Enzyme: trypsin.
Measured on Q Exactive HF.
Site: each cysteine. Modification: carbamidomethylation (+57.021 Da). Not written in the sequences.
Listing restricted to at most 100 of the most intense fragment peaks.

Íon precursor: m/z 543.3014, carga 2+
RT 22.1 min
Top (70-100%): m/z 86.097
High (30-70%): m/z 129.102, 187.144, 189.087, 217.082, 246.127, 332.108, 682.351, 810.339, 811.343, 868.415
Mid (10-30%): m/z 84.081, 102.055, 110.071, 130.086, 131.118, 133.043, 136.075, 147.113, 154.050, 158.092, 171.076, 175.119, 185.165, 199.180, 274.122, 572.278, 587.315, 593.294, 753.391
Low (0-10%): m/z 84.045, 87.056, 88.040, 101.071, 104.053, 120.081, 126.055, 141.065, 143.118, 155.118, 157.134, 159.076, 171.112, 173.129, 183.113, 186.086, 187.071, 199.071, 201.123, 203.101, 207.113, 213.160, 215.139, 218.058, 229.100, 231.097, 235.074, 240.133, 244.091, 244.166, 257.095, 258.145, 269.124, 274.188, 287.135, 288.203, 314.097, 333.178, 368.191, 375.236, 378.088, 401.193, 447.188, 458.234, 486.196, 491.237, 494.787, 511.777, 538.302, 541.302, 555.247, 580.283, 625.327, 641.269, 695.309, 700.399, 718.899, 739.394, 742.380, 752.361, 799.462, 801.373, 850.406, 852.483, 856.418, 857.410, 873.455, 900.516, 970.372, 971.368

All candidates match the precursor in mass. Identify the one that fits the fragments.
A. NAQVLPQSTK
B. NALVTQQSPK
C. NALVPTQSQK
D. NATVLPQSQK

D, NATVLPQSQK. Matched b and y ions: 3 for A, 5 for B, 3 for C and 7 for D.

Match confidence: 99%
Fragment annotation: 147.113 -> y_1, 587.315 -> y_5, 700.399 -> y_6, 799.462 -> y_7, 900.516 -> y_8, 186.086 -> b_2, 287.135 -> b_3, 129.102 -> y_1-H2O, 130.086 -> y_1-NH3, 258.145 -> y_2-NH3, 269.124 -> b_3-H2O, 368.191 -> b_4-H2O, 87.056 -> a_1, 158.092 -> a_2, 84.045 -> imm. Q-NH3, 84.081 -> imm. K-NH3, 86.097 -> imm. L/I, 101.071 -> imm. Q
Likely interfering peptide: SEDAGSYTVR, charge 2, m/z 542.75; its peaks: 175.119 -> y_1, 217.082 -> b_2, 274.188 -> y_2, 332.108 -> b_3, 375.236 -> y_3, 538.302 -> y_4, 625.327 -> y_5, 682.351 -> y_6, 753.391 -> y_7, 868.415 -> y_8